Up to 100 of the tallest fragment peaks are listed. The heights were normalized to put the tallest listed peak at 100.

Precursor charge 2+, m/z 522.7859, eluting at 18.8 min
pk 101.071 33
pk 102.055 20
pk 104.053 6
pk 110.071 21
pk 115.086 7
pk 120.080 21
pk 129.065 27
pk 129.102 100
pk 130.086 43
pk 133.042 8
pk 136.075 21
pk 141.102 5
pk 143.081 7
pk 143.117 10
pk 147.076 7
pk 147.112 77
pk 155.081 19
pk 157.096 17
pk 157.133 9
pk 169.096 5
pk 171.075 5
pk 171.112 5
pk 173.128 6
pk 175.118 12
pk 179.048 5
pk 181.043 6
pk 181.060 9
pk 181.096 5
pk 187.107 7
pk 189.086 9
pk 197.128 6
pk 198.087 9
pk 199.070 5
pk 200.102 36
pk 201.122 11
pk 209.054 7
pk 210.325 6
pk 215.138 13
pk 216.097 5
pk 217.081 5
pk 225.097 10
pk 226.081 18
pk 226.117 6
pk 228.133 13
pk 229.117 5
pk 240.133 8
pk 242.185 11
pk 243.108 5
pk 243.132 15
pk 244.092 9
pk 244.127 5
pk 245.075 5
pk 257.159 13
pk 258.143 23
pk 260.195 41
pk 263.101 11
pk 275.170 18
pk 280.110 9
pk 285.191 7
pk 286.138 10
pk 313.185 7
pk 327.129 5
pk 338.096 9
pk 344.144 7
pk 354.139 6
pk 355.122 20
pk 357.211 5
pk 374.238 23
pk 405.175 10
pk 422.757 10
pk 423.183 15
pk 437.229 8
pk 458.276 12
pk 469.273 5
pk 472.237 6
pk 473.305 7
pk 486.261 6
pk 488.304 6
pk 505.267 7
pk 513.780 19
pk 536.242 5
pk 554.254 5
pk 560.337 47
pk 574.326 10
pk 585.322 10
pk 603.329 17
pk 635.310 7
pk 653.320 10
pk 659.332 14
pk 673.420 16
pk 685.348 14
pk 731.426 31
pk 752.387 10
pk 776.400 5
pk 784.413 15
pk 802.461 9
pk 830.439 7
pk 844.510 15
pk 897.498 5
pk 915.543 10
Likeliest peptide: QNEISVVQK, probability 0.99
PTMs: none | Elemental formula: C44H77N13O16 | Calculated monoisotopic mass: 1043.5611 Da | Mass error: -3.7 ppm | Intensity explained: 40% | Bond coverage: 7 of 8 | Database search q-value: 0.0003 | Protein: Major antigen-like (LOC116302482, A0A6P8ILJ0) | Residues: 2026-2034 | Residues the ladder does not order: Q1-N2
Interpreted peaks: 101.071 (a1); 102.055 (imm E); 129.102 (y1-H2O); 130.086 (y1-NH3); 147.112 (y1); 225.097 (b2-H2O); 226.081 (b2-NH3); 243.108 (b2); 257.159 (y2-H2O); 258.143 (y2-NH3); 275.170 (y2); 354.139 (b3-H2O); 355.122 (b3-NH3); 357.211 (y3-NH3); 374.238 (y3); 473.305 (y4); 513.780 (parent-H2O++); 554.254 (b5-H2O); 560.337 (y5); 653.320 (b6-H2O); 673.420 (y6); 752.387 (b7-H2O); 802.461 (y7)

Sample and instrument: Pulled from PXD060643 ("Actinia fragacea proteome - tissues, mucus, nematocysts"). Source species: Actinia fragacea. Sample conditions: extract: SDT buffer protein extract, trypsin digest. The digestion used trypsin. The instrument was Q Exactive HF, and the fragmentation method was HCD.